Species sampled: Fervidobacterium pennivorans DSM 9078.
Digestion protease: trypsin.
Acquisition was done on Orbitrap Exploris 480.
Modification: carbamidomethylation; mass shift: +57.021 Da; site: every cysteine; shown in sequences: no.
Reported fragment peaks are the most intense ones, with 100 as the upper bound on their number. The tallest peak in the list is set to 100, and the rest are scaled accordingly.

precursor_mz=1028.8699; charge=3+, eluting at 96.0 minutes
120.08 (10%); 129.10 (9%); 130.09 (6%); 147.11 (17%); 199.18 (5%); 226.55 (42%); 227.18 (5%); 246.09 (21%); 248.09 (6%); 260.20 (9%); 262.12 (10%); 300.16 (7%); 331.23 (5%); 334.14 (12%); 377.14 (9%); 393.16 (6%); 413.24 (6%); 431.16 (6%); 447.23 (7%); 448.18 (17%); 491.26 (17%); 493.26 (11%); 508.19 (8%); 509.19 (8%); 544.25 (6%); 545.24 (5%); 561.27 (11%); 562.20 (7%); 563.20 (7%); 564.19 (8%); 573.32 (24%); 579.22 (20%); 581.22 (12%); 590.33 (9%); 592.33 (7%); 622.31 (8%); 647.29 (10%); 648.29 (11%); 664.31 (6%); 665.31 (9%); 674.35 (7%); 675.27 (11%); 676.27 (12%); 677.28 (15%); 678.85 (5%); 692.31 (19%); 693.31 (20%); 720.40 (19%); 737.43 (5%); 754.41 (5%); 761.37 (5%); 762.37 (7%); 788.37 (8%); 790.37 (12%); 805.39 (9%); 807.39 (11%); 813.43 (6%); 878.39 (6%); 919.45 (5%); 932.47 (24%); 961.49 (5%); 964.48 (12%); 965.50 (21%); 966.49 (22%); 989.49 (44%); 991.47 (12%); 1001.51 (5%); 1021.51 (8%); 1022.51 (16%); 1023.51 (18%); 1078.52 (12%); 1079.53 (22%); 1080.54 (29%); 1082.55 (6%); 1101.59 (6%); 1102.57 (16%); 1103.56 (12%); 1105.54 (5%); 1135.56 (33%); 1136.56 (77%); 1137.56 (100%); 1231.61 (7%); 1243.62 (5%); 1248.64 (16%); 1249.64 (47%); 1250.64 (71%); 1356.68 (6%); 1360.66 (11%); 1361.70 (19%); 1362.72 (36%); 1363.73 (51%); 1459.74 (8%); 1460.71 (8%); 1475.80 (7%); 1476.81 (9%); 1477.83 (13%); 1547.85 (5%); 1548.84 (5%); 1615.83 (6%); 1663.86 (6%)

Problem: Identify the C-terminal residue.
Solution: K (lysine).

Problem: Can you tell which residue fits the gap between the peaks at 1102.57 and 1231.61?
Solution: The gap amounts to 129.04; the matching residue is glutamate (E) at residue mass 129.04.

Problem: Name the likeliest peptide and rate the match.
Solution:
1) GKLQNPVTGSGGM[+15.9949]LIGVVEEIGPDFPTDLK 99%

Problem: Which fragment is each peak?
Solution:
120.08 F immonium
129.10 y1-H2O
130.09 y1-NH3
147.11 y1
260.20 y2
300.16 EIG internal
573.32 y5
622.31 b13(2+)
678.85 b14(2+)
720.40 y6
737.43 b7
813.43 b17(2+)
932.47 y8
965.50 b10-NH3
966.49 b10-NH3 iso1
989.49 y9
1022.51 b11-NH3
1023.51 y19(2+)
1079.53 b12-NH3
1080.54 b12-NH3 iso1
1102.57 y10
1231.61 y11
1243.62 b13
1356.68 b14
1360.66 y12
1459.74 y13
1615.83 y15

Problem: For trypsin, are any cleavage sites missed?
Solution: The enzyme failed to cut after K2, giving a count of 1.

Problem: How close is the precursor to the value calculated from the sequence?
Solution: The deviation from the calculated m/z of 1028.8689 is +1.0 ppm.